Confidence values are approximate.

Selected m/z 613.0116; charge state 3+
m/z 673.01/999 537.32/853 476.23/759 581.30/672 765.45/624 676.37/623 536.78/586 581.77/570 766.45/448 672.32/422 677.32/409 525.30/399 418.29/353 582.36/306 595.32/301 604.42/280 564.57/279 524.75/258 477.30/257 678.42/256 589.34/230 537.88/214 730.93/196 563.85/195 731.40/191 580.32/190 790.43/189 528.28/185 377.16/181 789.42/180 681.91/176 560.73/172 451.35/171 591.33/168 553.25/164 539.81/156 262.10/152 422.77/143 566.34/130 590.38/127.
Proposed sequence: [TMTpro]-IPYSPWLSIVDSR - 0.99
Modifications: a TMTpro tag on the N-terminus; Formula: C80[13C]7H134N18[15N]2O23; Calculated mass: 1836.0106 Da; Precursor error: +1.3 ppm; Matched intensity: 40%; Backbone bonds with an ion: 9 of 12; Protein match: Putative integral membrane protein (KY5_3488c, A0A291QAF3); Protein positions: 528-540; Species: Streptomyces formicae
Ions assigned: 262.10 (y2); 377.16 (y3); 418.29 (b1); 476.23 (y4); 477.30 (y4 iso1); 524.75 (b6^2); 536.78 (y9^2); 580.32 (y10^2); 581.30 (b7^2); 589.34 (y5); 676.37 (y6); 730.93 (b10^2); 765.45 (b4); 789.42 (y7)

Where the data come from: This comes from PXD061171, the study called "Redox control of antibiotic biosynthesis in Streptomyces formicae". This one is from Streptomyces formicae. Experimental condition: material: whole-cell biomass; medium: SFM agar; time: 5 days growth. Proteins were proteolysed with trypsin. The instrument was Orbitrap Eclipse, and the fragmentation method was CID. Fragment tolerance: 0.5 m/z.